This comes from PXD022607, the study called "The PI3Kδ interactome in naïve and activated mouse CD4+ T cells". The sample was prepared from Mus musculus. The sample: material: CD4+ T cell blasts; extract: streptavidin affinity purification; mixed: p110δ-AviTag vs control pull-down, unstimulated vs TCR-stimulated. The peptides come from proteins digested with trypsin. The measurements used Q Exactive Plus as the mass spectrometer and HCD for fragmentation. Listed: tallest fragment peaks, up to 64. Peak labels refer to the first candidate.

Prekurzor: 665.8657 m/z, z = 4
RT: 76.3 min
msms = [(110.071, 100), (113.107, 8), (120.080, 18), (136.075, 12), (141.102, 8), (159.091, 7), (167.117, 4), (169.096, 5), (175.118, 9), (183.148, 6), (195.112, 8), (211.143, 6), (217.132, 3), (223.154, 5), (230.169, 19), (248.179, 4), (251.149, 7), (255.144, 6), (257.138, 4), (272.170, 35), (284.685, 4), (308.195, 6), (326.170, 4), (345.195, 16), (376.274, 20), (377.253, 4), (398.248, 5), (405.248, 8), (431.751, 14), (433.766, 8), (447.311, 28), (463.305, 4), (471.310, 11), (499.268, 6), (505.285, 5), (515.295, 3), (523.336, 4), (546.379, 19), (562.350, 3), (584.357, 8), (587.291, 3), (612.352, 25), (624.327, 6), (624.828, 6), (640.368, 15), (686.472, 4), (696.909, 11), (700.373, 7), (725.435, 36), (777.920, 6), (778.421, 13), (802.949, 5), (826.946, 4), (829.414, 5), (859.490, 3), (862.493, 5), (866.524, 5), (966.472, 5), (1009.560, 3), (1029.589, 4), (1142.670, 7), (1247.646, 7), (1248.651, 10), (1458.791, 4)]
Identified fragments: y1 +R = 175.118, y2 +P = 272.170, y4 +WE = 587.291, y5 +L = 700.373, y6 +E = 829.414, y7 +H = 966.472, y10 +PAL = 1247.646, y10^2 = 624.327, y13^2 +PPL = 777.920, b1 +[+229.1629]-D = 345.195, b3 +PG = 499.268, b4 +L = 612.352, b5 +L = 725.435, b6 +H = 862.493, b6^2 = 431.751, b7 +F = 1009.560, b7^2 = 505.285, y2-NH3 = 255.144, a4 = 584.357, internal PA-CO = 141.102, internal PP-CO = 167.117, internal PA = 169.096, internal PL-CO = 183.148, internal PP = 195.112, internal PL = 211.143, internal LH-CO = 223.154, internal LH = 251.149, internal PPL = 308.195, internal PPPL = 405.248, H immonium = 110.071, F immonium = 120.080, W immonium = 159.091, cleaved tag = 230.169, y10^2 iso1 = 624.828, y10 iso1 = 1248.651
Potential peptides:
1. [+229.1629]-DPGLLHFPPPLPALHELWEPR (secure)
Modified residues: a TMT 6/10/11-plex tag on the N-terminus; Elemental formula: C125[13C]4H191N30[15N]O30; Calculated mass: 2659.4478 Da; Precursor error: -5.3 ppm; Matched intensity: 66%; Backbone bonds with an ion: 14 of 20; Observed mass: 2659.434 Da; Residues whose order the peaks leave open: P2-G3, P9-L11, P12-L14, W18-E19